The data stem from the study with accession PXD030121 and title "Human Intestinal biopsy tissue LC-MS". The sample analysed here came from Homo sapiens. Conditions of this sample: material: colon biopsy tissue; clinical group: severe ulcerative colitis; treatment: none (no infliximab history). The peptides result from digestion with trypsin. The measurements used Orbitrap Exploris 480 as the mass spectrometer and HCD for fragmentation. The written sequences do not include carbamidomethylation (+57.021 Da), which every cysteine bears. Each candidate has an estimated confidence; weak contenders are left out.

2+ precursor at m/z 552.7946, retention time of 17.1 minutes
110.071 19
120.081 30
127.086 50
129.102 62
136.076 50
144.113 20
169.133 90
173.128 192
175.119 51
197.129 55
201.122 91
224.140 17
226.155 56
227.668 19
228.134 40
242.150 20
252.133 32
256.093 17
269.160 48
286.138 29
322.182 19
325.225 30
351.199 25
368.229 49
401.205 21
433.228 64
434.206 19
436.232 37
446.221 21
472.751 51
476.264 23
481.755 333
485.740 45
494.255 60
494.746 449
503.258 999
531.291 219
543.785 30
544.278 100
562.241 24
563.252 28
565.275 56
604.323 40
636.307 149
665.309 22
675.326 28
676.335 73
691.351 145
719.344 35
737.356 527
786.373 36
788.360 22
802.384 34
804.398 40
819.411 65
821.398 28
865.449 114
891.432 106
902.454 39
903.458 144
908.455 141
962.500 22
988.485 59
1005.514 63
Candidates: {"VPK[Carbamyl]TAENFR": "probable, 90%"}
Elemental formula: C48H77N15O15
Calculated monoisotopic mass: 1103.5724 Da
Explained intensity: 57%
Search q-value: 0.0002
Order not fixed by the main ion series: none
Ion assignments:
110.071 19 unknown
120.081 30 imm(F)
127.086 50 unknown
129.102 62 unknown
136.076 50 unknown
144.113 20 unknown
169.133 90 a2
173.128 192 unknown
175.119 51 y1
197.129 55 b2
201.122 91 unknown
224.140 17 unknown
226.155 56 unknown
227.668 19 unknown
228.134 40 unknown
242.150 20 unknown
252.133 32 unknown
256.093 17 unknown
269.160 48 int. PK[Carbamyl]
286.138 29 unknown
322.182 19 y2
325.225 30 unknown
351.199 25 b3-NH3
368.229 49 b3
401.205 21 unknown
433.228 64 unknown
434.206 19 unknown
436.232 37 y3
446.221 21 y7-NH3(2+)
472.751 51 unknown
476.264 23 unknown
481.755 333 unknown
485.740 45 unknown
494.255 60 y8-H2O(2+)
494.746 449 y8-NH3(2+)
503.258 999 y8(2+)
531.291 219 unknown
543.785 30 prec-H2O(2+)
544.278 100 prec-NH3(2+)
562.241 24 unknown
563.252 28 unknown
565.275 56 y4
604.323 40 unknown
636.307 149 y5
665.309 22 unknown
675.326 28 unknown
676.335 73 unknown
691.351 145 unknown
719.344 35 y6-H2O
737.356 527 y6
786.373 36 unknown
788.360 22 unknown
802.384 34 unknown
804.398 40 unknown
819.411 65 unknown
821.398 28 unknown
865.449 114 unknown
891.432 106 y7-NH3
902.454 39 unknown
903.458 144 unknown
908.455 141 y7
962.500 22 unknown
988.485 59 y8-NH3
1005.514 63 y8